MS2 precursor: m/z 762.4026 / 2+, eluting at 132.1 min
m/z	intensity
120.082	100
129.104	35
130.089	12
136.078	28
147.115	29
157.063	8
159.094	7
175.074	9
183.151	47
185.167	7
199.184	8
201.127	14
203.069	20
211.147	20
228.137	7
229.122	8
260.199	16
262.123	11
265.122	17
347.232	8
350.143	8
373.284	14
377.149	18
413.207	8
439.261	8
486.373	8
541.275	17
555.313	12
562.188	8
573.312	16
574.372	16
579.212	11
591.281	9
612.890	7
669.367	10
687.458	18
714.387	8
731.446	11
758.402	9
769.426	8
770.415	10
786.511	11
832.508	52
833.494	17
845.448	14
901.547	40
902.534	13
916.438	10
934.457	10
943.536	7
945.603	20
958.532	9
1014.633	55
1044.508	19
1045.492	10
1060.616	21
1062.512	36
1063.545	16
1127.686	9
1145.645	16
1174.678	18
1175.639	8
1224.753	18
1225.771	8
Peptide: SDFNDITNMLLLK, probability 99%
Mods: none
Calculated mass: 1522.7701 Da
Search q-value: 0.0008
Taxon: Homo sapiens
Measured neutral mass: 1522.791 Da
Residues the ladder does not order: S1-D2, N8-M9
Annotation: y1 = 147.115, y2 = 260.199, y3 = 373.284, y4 = 486.373, y6 = 731.446, y7 = 832.508, y8 = 945.603, y9 = 1060.616, y10 = 1174.678, b2 = 203.069, b3 = 350.143, b5 = 579.212, y1-H2O = 129.104, y1-NH3 = 130.089, b5-NH3 = 562.188, a2 = 175.074, internal DFN = 377.149, imm F = 120.082

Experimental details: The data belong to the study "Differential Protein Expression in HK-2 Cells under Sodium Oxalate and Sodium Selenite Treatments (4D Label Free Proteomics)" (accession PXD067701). Organism: Homo sapiens. Experimental condition: strain: HK-2; material: cells; treatment: sodium oxalate. Enzyme used for proteolysis: trypsin. Acquisition details: instrument Q Exactive, fragmentation HCD.